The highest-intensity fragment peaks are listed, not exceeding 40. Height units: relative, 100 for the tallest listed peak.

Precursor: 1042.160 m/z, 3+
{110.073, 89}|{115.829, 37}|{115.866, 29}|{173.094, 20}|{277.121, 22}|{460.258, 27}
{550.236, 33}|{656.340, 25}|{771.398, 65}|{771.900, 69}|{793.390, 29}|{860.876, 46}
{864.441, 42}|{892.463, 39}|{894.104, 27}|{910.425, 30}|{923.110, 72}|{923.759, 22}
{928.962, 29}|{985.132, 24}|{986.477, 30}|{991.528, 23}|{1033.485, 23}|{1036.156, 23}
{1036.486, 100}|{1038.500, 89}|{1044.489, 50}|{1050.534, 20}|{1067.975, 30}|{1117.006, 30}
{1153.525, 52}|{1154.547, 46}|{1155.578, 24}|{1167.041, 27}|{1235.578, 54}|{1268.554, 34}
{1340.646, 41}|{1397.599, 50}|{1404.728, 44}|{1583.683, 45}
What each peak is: 110.07 immonium H, 173.09 b2, 460.26 y4, 771.40 b15^2, 771.90 b15^2 iso1, 793.39 b8, 860.88 y15^2, 864.44 b16^2, 892.46 b9, 928.96 b17^2, 986.48 b18^2, 991.53 b10, 1036.16 parent-H2O^3, 1036.49 parent-NH3^3, 1038.50 y10, 1117.01 y20^2, 1153.53 y11, 1268.55 y12, 1397.60 y13, 1404.73 b14, 1583.68 y14
Proposed sequence: ATADSPIHVVAENVHWEDN[Deamidated]GAYTGETSPR - 0.90
Mods: deamidation on N19 | Molecular formula: C134H198N38O49 | Calculated monoisotopic mass: 3123.4170 Da | Intensity explained: 60% | Measured neutral mass: 3123.458 Da

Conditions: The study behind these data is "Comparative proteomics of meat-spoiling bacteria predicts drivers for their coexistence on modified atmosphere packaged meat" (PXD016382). Sample conditions: material: bacterial cells; medium: meat simulation medium; time: exponential growth phase. Digestion protease: trypsin. How were the spectra acquired? On Q Exactive HF-X, using HCD.